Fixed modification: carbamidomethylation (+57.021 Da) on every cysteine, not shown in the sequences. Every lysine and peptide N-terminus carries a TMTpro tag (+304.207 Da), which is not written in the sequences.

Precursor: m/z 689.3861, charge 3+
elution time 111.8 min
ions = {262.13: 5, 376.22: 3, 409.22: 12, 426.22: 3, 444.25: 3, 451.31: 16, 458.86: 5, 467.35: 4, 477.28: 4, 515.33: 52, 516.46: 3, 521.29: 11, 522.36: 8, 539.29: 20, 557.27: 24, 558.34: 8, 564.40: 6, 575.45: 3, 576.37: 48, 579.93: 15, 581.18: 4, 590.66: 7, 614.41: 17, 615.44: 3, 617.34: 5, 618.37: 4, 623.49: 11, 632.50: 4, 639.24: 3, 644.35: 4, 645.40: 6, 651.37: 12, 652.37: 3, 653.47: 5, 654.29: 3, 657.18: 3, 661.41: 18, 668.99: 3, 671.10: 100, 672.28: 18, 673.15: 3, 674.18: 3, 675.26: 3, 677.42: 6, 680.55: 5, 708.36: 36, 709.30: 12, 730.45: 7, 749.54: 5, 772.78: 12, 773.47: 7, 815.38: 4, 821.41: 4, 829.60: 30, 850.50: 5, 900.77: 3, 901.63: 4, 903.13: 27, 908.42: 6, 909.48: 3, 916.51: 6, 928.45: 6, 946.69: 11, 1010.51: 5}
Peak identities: 262.13 is y2 +SR | 409.22 is y3 +F | 651.37 is y5 +EL | 708.36 is y6 +G | 821.41 is y7 +I | 908.42 is y8 +S | 668.99 is y12++ | 617.34 is b3 +LQA | 730.45 is b4 +I | 916.51 is b6 +GE | 515.33 is b7++ +L | 579.93 is b8++ +E | 623.49 is b9++ +S | 772.78 is b12++ +IGE | 829.60 is b13++ +L | 903.13 is b14++ +F | 946.69 is b15++ +S | 614.41 is b9-H2O++ | 671.10 is b10-H2O++ | 652.37 is y5 M+1 | 709.30 is y6 M+1 | 909.48 is y8 M+1
ID: LQAIGELESIGELFSR 0.90
Theoretical neutral mass: 2065.1380 Da | Explained intensity: 56% | Bonds covered: 12 of 15 | Organism: Homo sapiens | Measured neutral mass: 2065.136 Da | Residues whose order the peaks leave open: L1-A3, G5-E6

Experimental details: This sample is of Homo sapiens origin. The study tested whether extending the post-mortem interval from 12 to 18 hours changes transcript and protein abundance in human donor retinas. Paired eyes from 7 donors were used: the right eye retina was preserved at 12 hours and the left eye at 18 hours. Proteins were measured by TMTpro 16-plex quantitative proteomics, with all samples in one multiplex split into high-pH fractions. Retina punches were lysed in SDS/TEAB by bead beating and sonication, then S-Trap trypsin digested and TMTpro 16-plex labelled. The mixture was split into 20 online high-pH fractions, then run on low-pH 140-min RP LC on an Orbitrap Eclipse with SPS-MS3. Experimental condition: material: retina (macular punch inferior to fovea); mixed in multiplex: post-mortem interval 12 h and 18 h, 7 donors; fraction: high pH fraction 30% acetonitrile. Cleavage enzyme: trypsin. Acquisition: CID on Orbitrap Eclipse. MS2 resolution: low (0.5 m/z tolerance).